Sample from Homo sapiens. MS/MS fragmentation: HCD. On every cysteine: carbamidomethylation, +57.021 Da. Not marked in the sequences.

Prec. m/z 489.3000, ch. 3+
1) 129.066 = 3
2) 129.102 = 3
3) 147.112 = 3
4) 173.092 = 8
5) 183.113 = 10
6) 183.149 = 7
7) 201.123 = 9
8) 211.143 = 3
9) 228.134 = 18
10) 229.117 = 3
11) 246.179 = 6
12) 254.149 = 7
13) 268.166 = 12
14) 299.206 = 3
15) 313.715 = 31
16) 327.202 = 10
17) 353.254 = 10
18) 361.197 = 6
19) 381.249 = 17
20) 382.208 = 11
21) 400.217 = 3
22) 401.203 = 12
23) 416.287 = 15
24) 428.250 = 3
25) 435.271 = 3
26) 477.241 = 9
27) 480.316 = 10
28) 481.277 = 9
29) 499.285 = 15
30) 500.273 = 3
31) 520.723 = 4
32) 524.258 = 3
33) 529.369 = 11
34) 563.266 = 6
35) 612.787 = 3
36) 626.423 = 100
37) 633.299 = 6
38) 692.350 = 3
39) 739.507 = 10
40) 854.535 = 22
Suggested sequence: GAVVTAIDIPLGLVK (0.90)
Elemental formula: C68H120N16O19; Share of listed intensity explained: 82%; Protein match: Zinc finger FYVE domain-containing protein 1 (ZFYVE1, Q9HBF4); Position in protein: 690-704; Taxon: Homo sapiens; Stretches of unproven order: G1-A2, G12-L13
Ions assigned: 129.066 is b2 | 129.102 is y1-H2O | 147.112 is y1 | 173.092 is TA internal | 183.113 is VT-H2O internal | 183.149 is IP-CO internal | 201.123 is VT internal | 211.143 is IP internal | 228.134 is b3 | 229.117 is ID internal | 246.179 is y2 | 268.166 is PLG internal | 299.206 is a4 | 313.715 is y6^2+ | 327.202 is b4 | 381.249 is IPLG internal | 401.203 is TAID internal | 416.287 is y4 | 428.250 is b5 | 480.316 is PLGLV internal | 481.277 is b6-H2O | 499.285 is b6 | 529.369 is y5 | 626.423 is y6 | 739.507 is y7 | 854.535 is y8